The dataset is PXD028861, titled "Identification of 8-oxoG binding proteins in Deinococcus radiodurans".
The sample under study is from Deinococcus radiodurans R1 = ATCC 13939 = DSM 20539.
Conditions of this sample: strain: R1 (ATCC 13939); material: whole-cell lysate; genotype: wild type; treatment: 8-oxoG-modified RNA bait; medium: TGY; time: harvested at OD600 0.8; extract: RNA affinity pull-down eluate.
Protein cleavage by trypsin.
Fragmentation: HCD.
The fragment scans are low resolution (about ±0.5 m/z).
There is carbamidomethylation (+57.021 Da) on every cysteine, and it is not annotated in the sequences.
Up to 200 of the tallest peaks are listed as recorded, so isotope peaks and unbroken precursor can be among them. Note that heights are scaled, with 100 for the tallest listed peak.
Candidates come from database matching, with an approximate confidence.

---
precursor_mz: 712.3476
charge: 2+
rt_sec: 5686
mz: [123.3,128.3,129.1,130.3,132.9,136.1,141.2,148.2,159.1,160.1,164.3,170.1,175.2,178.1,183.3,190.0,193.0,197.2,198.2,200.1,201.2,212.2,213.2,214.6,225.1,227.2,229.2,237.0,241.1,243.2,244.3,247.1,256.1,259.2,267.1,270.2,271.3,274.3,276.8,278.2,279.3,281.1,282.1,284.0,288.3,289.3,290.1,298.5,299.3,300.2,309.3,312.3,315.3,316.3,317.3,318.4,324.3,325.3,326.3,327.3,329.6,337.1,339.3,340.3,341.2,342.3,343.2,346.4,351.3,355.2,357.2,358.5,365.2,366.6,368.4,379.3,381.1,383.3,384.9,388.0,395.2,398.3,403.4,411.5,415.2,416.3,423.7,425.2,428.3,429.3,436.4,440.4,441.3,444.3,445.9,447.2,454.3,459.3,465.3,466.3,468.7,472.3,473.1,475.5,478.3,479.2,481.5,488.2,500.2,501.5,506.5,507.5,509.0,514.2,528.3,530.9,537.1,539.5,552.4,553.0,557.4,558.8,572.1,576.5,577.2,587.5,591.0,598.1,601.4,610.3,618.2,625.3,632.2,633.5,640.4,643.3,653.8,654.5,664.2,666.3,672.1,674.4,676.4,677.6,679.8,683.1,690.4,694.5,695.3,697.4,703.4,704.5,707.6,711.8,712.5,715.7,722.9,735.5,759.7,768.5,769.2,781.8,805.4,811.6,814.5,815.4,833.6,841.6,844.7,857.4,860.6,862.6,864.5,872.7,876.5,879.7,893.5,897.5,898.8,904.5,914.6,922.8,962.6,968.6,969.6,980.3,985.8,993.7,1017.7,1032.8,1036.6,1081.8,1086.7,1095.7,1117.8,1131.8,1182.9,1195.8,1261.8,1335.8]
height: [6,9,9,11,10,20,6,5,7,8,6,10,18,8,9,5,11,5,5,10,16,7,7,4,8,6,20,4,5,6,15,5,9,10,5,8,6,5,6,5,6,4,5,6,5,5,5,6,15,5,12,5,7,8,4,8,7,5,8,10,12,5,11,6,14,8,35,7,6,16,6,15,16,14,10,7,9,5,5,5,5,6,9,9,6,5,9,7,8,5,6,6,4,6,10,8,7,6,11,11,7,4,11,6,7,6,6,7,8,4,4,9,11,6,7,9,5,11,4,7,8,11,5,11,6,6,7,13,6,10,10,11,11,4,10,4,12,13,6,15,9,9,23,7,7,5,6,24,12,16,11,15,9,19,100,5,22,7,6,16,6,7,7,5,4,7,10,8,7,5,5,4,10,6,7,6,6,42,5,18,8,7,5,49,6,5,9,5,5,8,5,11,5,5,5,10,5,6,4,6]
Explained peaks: 175.2: y1 +R, 288.3: y2 +L, 403.4: y3 +D, 697.4: y5 +FM[Oxidation], 768.5: y6 +A, 897.5: y7 +E, 968.6: y8 +A, 229.2: b2 +VE, 343.2: b3 +N, 270.2: y2-H2O, 857.4: b8-NH3, 201.2: a2, 315.3: a3, 428.3: a4, 703.4: precursor-H2O²⁺, 969.6: y8 M+1
Rank 1: VENLAEAFM[Oxidation]DLR
Assignment confidence: very high, 99%
Modifications: oxidation on M9; Chemical formula: C61H98N16O21S; Calculated monoisotopic mass: 1422.6813 Da; Mass error: -0.5 ppm; Bonds covered: 9 of 11; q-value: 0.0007; Taxon: Deinococcus radiodurans; Neutral mass: 1422.681 Da; Order not shown by the fragments: V1-E2, F8-M9